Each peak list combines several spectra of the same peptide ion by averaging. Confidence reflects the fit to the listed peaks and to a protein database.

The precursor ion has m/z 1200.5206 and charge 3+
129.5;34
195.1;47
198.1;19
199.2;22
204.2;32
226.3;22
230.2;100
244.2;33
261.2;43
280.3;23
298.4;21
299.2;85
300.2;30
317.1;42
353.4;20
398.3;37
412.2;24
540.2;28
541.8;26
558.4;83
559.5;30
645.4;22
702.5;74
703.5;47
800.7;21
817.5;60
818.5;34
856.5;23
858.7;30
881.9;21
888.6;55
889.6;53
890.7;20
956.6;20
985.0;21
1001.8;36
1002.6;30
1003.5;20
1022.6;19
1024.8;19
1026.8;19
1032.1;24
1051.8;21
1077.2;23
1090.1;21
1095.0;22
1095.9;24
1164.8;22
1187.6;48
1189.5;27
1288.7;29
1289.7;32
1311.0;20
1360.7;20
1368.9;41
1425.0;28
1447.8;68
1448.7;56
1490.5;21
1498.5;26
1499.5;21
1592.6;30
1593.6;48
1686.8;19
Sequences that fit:
1. TQSVGMFIDSC[Carbamidomethyl]NAHC[Carbamidomethyl]Q[Deamidated]SGSQDTWLADGSPTVNK	likely, 65%
2. TQSVGMFIDSC[Carbamidomethyl]NAHC[Carbamidomethyl]QSGSQ[Deamidated]DTWLADGSPTVNK	unlikely, 20%
3. TQSVGMFIDSC[Carbamidomethyl]N[Deamidated]AHC[Carbamidomethyl]QSGSQDTWLADGSPTVNK	unlikely, 10%
Fragment annotation (best match): b2 230.2 | y2-NH3 244.2 | y2 261.2 | b3-H2O 299.2 | b3 317.1 | y5 558.4 | y5 M+1 559.5 | y6 645.4 | y7 702.5 | y8 817.5 | y8 M+1 818.5 | y17^2+ 881.9 | y9 888.6 | y10 1001.8 | y19^2+ 1026.8 | b20-H2O^2+ 1090.1 | y20^2+ 1095.0 | y11 or y22^2+ 1187.6 | y12 1288.7 | y24^2+ 1311.0 | y25^2+ 1368.9 | y26^2+ 1425.0 | y27^2+ 1498.5 | y29^2+ 1592.6

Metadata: Species: Zea mays. The fragments were produced by HCD. Expect fragment mass errors of up to 0.5 m/z.